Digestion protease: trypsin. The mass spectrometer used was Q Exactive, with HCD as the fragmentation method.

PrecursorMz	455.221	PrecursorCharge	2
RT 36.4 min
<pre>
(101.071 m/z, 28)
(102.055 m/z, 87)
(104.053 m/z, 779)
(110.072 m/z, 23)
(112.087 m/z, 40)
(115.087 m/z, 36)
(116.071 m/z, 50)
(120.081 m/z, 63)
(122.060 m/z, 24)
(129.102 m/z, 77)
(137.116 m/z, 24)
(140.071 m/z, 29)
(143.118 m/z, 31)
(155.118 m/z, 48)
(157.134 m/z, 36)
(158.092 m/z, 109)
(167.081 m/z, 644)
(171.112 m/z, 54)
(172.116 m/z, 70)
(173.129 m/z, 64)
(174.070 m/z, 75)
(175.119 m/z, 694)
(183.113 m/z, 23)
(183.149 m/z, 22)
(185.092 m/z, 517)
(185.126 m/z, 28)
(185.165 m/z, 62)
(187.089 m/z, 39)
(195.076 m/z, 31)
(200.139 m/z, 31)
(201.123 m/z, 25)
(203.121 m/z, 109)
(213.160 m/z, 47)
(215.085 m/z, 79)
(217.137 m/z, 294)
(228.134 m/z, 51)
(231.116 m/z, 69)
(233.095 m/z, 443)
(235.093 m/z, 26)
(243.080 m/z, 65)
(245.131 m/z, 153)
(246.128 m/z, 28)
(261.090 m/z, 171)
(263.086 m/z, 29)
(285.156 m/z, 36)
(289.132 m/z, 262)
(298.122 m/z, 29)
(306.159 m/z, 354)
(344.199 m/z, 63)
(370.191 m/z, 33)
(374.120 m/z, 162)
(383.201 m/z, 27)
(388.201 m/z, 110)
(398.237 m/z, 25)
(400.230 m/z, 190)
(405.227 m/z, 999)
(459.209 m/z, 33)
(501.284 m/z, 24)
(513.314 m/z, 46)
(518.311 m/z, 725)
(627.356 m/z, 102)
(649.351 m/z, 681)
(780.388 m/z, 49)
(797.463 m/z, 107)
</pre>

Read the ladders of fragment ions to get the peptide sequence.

Taking the precursor at m/z 455.221 with its charge of 2+, we get a neutral mass of 908.427 Da.

y ladder, starting at 19.018 for water plus a proton, read from the C-terminus:
y1 175.119: +156.101 = R
y2 306.159: +131.040 = M
y3 405.227: +99.068 = V
y4 518.311: +113.084 = L/I
y5 649.351: +131.040 = M
y6 780.388: +131.037 = M
Between the last y ion and the whole peptide (MH+): 129.05 = E

Match: EMMIVMR, calculated mass 908.428 Da. The ladders do not distinguish L from I.

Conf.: almost certain, 99%
Explained peaks:
m/z 102.055: a1
m/z 104.053: immonium M
m/z 112.087: immonium R-NH3
m/z 158.092: y1-NH3
m/z 175.119: y1
m/z 185.165: int(IV-CO)
m/z 203.121: int(VM-CO)
m/z 213.160: int(IV)
m/z 217.137: int(MI-CO)
m/z 231.116: int(VM)
m/z 233.095: a2
m/z 235.093: int(MM-CO)
m/z 243.080: b2-H2O
m/z 245.131: int(MI)
m/z 261.090: b2
m/z 263.086: int(MM)
m/z 289.132: y2-NH3
m/z 306.159: y2
m/z 344.199: int(MIV)
m/z 374.120: b3-H2O
m/z 388.201: y3-NH3
m/z 405.227: y3
m/z 501.284: y4-NH3
m/z 518.311: y4
m/z 649.351: y5
m/z 780.388: y6